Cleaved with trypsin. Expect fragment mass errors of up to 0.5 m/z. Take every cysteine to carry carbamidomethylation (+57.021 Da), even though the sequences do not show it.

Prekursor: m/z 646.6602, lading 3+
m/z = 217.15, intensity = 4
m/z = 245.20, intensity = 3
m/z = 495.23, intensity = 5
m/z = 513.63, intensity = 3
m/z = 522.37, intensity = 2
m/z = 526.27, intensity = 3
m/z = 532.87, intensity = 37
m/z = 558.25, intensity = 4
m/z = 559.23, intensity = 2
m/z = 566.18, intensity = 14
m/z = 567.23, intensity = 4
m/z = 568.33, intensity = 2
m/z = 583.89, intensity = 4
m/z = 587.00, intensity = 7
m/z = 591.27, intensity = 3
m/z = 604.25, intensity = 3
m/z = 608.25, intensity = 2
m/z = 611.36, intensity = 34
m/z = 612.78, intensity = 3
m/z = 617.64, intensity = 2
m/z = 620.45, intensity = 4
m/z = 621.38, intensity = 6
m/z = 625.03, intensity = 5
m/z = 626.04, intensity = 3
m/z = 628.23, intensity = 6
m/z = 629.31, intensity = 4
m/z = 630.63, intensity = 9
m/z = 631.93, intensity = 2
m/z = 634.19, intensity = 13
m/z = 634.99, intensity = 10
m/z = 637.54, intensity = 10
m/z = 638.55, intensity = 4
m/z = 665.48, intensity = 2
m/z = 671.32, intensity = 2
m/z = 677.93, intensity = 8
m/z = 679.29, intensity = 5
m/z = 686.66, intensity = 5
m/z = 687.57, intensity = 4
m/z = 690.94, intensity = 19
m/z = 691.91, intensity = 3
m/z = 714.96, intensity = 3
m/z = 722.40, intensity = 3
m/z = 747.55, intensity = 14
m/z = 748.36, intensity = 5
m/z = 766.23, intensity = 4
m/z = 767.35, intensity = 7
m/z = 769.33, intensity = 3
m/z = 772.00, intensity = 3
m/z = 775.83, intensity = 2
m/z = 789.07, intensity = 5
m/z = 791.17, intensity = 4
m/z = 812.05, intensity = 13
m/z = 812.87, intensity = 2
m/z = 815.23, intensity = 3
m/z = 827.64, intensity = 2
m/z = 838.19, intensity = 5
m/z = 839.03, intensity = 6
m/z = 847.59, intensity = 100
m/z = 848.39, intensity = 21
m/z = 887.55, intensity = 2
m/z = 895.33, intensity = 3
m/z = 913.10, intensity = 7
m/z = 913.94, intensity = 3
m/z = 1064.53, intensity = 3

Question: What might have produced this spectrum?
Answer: LMAELLTDRESIASNM(ox)K
Estimated confidence: high

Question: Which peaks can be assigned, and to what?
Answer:
y15++	847.59
y12++	690.94
y13++	747.55
y5	566.18
y11++	634.19
y14++	812.05
b11++	630.63
y16++	913.10
y4	495.23
y6	679.29
y5 iso1	567.23
y10++	583.89
a2	217.15
b5	558.25
b2	245.20
y8	895.33
y9++	526.27
b13++	722.40
b9++	522.37
b6	671.32

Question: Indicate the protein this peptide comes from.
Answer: Mechanosensory protein 2 (CGI_10014243, K1Q525), residues 133 to 149 (shared; other genes: 4).

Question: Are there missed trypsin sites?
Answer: Uncut after R9; total 1.

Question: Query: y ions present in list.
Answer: y4, y5, y6, y8, y9, y10, y11, y12, y13, y14, y15 and y16.